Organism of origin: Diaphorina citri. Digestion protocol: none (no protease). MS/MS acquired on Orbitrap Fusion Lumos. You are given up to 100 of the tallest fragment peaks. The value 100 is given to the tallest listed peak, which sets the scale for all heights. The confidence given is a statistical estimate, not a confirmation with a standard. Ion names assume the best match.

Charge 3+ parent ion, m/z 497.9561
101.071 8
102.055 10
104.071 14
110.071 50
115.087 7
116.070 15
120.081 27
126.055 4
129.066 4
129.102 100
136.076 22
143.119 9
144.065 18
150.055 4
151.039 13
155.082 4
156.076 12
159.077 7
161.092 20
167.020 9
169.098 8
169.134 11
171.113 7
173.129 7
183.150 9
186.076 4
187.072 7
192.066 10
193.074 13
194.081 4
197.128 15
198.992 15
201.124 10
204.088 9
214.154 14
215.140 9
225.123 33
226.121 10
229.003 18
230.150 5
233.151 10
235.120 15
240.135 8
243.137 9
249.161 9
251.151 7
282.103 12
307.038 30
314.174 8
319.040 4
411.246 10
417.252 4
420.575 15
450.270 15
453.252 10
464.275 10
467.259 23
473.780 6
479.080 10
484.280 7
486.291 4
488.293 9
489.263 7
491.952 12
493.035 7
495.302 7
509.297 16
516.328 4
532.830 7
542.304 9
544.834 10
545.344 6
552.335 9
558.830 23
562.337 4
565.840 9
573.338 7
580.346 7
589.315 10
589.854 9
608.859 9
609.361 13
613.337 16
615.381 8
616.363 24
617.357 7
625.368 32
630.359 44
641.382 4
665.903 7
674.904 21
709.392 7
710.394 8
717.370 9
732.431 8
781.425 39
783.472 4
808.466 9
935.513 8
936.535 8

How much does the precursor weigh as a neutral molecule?
Evaluating 3 × (m/z − 1.00728) gives 1490.846 Da.

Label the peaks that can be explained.
- 110.071: imm. H
- 630.359: b11++
- 225.123: b2-H2O
- 625.368: y11++
- 616.363: y11-H2O++
- 467.259: y4
- 674.904: y12++
- 144.065: b1
- 116.070: a1
- 450.270: y12+++
- 491.952: parent-H2O+++
- 102.055: y1-H2O
- 233.151: y2
- 589.854: y10++
- 215.140: a2
- 808.466: y7
- 243.137: b2
- 936.535: y8
- 314.174: b3
- 580.346: y5
- 709.392: y6
- 665.903: y12-H2O++
- 532.830: y9++
- 562.337: y5-H2O
- 783.472: b7

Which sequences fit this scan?
1. [Acetyl]-TVANKKVELPHLT, 0.99